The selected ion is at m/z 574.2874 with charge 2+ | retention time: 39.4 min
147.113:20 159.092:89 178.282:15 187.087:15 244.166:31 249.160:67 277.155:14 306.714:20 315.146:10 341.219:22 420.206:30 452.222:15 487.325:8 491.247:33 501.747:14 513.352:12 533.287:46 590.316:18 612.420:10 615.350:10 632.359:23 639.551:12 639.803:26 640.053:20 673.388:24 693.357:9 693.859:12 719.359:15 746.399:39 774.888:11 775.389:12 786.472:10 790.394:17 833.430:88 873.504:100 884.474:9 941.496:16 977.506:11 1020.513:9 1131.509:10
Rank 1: GAWSNVLRGMG 99%
Theoretical neutral mass: 1146.5604 Da; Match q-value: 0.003; Precursor neutral mass: 1146.560 Da; Specificity: one end was not made by the enzyme; Stretches of unproven order: G1-W3, M10-G11
Fragment assignments: 159.092 (imm W), 315.146 (b3), 420.206 (y4), 501.747 (y9-17^2), 533.287 (y5), 632.359 (y6), 746.399 (y7), 833.430 (y8), 884.474 (b8), 941.496 (b9)

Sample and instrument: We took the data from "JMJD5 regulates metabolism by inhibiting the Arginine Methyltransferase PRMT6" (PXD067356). The study's record names Homo sapiens and Mus musculus. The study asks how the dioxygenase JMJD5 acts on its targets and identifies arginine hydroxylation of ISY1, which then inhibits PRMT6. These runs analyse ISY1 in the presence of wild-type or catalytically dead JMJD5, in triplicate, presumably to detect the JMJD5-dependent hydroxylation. Sample conditions: genotype: JMJD5 wild type. Cleaved with trypsin. Fragmentation: HCD; instrument: Orbitrap Fusion Lumos.